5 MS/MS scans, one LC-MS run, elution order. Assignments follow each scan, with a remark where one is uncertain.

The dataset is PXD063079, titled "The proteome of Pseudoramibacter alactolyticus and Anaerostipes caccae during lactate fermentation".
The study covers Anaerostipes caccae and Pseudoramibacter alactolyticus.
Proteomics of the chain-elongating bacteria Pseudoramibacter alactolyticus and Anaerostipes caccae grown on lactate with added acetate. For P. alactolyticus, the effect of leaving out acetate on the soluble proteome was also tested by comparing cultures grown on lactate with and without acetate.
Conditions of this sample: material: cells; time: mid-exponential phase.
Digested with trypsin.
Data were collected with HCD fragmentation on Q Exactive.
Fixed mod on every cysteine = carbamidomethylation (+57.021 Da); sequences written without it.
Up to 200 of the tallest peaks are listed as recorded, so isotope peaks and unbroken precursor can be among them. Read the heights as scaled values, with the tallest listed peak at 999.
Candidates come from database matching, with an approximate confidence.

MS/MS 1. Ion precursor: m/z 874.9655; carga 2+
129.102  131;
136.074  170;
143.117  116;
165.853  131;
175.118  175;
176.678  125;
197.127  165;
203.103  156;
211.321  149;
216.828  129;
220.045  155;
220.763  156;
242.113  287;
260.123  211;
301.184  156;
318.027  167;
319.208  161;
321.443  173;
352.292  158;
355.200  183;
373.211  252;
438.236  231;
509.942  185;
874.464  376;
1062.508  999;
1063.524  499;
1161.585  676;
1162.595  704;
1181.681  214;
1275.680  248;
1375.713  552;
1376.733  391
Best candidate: TTGITIVSNSETAGLGAR isolated at M+1
How sure: 0.90
Bond coverage: 6 of 17
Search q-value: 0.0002
Protein's organism: Pseudoramibacter alactolyticus
Neutral mass: 1747.916 Da (M+1 peak)
Peak identities: 1062.508 y11, 1162.595 y12 M+1, 1161.585 y12, 1375.713 y14, 874.464 precursor²⁺, 242.113 b3-H2O, 373.211 b4, 260.123 b3, 355.200 b4-H2O, 175.118 y1, 203.103 b2

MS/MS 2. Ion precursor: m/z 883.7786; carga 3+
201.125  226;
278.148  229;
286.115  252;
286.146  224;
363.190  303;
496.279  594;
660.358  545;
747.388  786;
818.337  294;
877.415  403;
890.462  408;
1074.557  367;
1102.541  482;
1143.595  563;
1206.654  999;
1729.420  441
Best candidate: THQPQDAVALSEDIPWISPSISEK isolated at M+1
How sure: 0.60
Neutral mass: 2648.314 Da (M+1 peak)
Peak identities: 747.388 y7, 1143.595 y10, 660.358 y6, 877.415 b8, 363.190 y3

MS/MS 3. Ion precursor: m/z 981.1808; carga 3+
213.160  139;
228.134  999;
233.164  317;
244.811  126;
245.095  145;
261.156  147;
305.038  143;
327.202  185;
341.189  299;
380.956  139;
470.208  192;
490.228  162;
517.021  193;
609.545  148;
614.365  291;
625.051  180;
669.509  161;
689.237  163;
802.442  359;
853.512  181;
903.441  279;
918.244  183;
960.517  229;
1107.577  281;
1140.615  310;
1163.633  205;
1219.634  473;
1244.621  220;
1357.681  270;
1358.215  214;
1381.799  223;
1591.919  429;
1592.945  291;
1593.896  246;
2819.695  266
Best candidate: NIVQCLDDYDIPLKLSHTITFIHGK isolated at M+1
How sure: 0.80
Runners-up: NIVQ[+0.9840]CLDDYDIPLKLSHTITFIHGK (0.10)
Protein's organism: Pseudoramibacter alactolyticus
Neutral mass: 2940.521 Da (M+1 peak)
Peak identities under the best match: 228.134 b2, 1591.919 y14, 1140.615 y10, 341.189 y3, 1381.799 y12, 1163.633 y20²⁺, 327.202 b3

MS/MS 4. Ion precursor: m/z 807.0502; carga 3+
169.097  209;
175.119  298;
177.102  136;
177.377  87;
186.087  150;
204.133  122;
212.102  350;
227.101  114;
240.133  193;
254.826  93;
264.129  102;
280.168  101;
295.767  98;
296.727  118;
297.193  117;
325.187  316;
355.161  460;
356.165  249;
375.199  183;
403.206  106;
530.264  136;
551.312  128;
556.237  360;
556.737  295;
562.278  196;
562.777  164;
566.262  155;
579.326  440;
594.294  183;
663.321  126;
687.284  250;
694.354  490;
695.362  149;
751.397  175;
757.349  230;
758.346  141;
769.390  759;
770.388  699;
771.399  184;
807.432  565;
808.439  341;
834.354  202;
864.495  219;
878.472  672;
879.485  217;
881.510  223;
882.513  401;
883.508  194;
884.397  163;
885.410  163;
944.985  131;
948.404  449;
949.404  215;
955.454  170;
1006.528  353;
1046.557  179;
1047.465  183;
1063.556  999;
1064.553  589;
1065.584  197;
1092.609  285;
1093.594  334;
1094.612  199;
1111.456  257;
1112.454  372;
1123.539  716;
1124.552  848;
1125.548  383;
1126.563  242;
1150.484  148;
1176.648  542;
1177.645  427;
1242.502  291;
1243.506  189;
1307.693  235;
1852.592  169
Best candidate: RM[+15.9949]NGPDFNYMLGQAIDQIYR isolated at M+1
How sure: 0.90
Runners-up: RMNGP[+15.9949]DFNYMLGQAIDQIYR isolated at M+1 (0.10)
Bond coverage: 11 of 19
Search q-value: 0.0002
Protein's organism: Pseudoramibacter alactolyticus
Neutral mass: 2418.129 Da (M+1 peak)
Peak identities under the best match: 1063.556 y9, 878.472 y7, 1064.553 y9 M+1, 1176.648 y10, 694.354 y5, 948.404 b8, 579.326 y4, 1177.645 y10 M+1, 1112.454 b9 M+1, 556.237 b9²⁺, 1006.528 y8, 175.119 y1, 556.737 b9²⁺ M+1, 1242.502 b10, 1111.456 b9, 687.284 b6, 1307.693 y11, 949.404 b8 M+1, 834.354 b7, 1243.506 b10 M+1, 1047.465 b9-CH4SO, 884.397 b8-CH4SO, 695.362 y5 M+1

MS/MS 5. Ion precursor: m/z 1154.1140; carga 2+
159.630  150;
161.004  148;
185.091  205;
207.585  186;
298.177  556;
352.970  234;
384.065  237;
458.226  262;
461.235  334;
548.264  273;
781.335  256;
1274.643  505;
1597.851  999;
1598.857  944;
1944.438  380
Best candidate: SPIYFTPLIGDALIDTEAIEK isolated at M+1
How sure: 0.90
Bond coverage: 5 of 20
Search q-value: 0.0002
Protein's organism: Pseudoramibacter alactolyticus
Neutral mass: 2306.213 Da (M+1 peak)
Peak identities: 1597.851 y15, 1598.857 y15 M+1, 298.177 b3, 1274.643 y12, 461.235 b4, 185.091 b2